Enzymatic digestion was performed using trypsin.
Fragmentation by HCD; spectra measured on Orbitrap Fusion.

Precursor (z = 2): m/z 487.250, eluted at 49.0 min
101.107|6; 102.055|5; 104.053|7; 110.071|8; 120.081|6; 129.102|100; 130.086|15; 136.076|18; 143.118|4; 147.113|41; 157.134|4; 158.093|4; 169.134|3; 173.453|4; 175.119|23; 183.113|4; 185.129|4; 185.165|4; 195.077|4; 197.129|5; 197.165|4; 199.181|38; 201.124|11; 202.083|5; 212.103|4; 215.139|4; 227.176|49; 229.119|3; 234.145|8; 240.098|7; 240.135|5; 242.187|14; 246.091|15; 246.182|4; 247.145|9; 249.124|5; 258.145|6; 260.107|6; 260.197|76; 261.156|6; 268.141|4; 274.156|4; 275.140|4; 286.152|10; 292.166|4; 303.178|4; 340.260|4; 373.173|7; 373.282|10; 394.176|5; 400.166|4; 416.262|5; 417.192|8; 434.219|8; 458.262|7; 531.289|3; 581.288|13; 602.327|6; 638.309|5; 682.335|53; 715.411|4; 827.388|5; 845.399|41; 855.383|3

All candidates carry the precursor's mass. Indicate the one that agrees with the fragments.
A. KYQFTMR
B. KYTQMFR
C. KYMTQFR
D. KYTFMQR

(D)
Number of matched b and y ions: 4 for A, 5 for B, 4 for C and 7 for D.

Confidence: 0.99
Annotated peaks: 682.335 (y5+); 845.399 (y6+); 175.119 (y1+); 136.076 (Imm-Y); 581.288 (y4+); 286.152 (y2-NH3+); 417.192 (y3-NH3+); 434.219 (y3+); 104.053 (Imm-M); 120.081 (Imm-F); 101.107 (a1+); 827.388 (y6-H2O+); 275.140 (b2-NH3+); 274.156 (b2-H2O+); 303.178 (y2+); 158.093 (y1-NH3+); 292.166 (b2+)
Likely co-fragmented peptide: QELADQIR, charge 2, m/z 486.76; its peaks: 416.262 (y3+); 531.289 (y4+); 602.327 (y5+); 715.411 (y6+)